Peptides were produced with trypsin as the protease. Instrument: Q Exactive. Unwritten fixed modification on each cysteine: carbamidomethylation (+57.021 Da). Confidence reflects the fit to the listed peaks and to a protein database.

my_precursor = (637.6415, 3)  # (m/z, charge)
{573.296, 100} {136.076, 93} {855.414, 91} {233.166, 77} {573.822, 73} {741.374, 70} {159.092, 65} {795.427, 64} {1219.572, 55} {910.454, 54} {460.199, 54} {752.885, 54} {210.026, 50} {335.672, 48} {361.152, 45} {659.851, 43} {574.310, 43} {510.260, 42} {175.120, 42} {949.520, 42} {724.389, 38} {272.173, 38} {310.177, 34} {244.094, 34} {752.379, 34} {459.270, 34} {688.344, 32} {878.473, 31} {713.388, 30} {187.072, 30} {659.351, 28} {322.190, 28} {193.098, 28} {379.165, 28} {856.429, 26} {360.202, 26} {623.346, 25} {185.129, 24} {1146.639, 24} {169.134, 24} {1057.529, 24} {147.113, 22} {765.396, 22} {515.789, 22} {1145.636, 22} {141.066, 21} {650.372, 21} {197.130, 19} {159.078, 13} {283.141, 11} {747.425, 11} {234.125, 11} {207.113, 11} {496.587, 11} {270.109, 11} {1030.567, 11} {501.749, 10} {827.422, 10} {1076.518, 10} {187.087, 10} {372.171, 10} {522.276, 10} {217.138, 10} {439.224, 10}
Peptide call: ADGYWGDPVALDKAEFR via the M+1 peak (90%)
Modifications: none
Theoretical neutral mass: 1908.9006 Da
Measured neutral mass: 1909.903 Da (M+1 peak)
Annotated peaks: Y immonium (136.076), W immonium (159.092), y13(2+) isotope (752.885), y12(2+) isotope (659.851), y1 (175.120), y8 (949.520), b3 (244.094), y13(2+) (752.379), y7 (878.473), b2 (187.072), y12(2+) (659.351), y2 (322.190), y10 isotope (1146.639), y6 (765.396), y9-H2O(2+) (515.789), y10 (1145.636), y5 (650.372), a2 (159.078), internal GDP (270.109), y9-H2O (1030.567), y4 (522.276)